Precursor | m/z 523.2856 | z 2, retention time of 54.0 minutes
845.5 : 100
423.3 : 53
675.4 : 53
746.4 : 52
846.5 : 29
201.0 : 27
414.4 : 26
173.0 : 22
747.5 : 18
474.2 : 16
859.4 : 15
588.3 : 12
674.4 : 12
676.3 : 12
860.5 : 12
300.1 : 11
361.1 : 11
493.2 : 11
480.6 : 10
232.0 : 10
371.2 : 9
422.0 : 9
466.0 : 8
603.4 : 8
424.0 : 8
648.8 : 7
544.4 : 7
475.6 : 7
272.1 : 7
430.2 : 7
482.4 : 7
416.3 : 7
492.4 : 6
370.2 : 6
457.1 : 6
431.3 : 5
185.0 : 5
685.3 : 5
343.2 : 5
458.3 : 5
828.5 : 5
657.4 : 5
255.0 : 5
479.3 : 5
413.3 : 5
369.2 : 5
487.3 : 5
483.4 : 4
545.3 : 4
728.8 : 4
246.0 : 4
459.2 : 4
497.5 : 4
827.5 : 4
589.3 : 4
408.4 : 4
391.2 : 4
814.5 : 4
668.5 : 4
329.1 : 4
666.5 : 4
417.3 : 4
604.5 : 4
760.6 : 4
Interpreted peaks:
232.0	y2+ +GR
361.1	y3+ +E
474.2	y4+ +L
588.3	y5+ +N
675.4	y6+ +S
746.4	y7+ +A
845.5	y8+ +V
423.3	y8++
201.0	b2+ +TV
300.1	b3+ +V
371.2	b4+ +A
685.3	b7+ +SNL
814.5	b8+ +E
827.5	y8-H2O+
414.4	y8-H2O++
173.0	a2+
272.1	a3+
589.3	y5+ isotope
676.3	y6+ isotope
747.5	y7+ isotope
846.5	y8+ isotope
Assignment: TVVASNLEGR [99%]
PTMs: none; Chemical formula: C43H76N14O16; Calculated mass: 1044.5564 Da; Precursor error: +0.3 ppm; Share of listed intensity explained: 65%; Bonds covered: 7 of 9; Measured neutral mass: 1044.557 Da

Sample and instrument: Species in the dataset: Triticum aestivum and [Pennisetum] glaucum subsp. monodii. Conditions of this sample: extract: total protein, SDS-PAGE pre-fractionated, in-gel tryptic digest. The proteins had been digested by trypsin. The instrument was LTQ Orbitrap Elite, and the fragmentation method was CID. Fragments were measured at unit resolution, so match them within 0.5 m/z.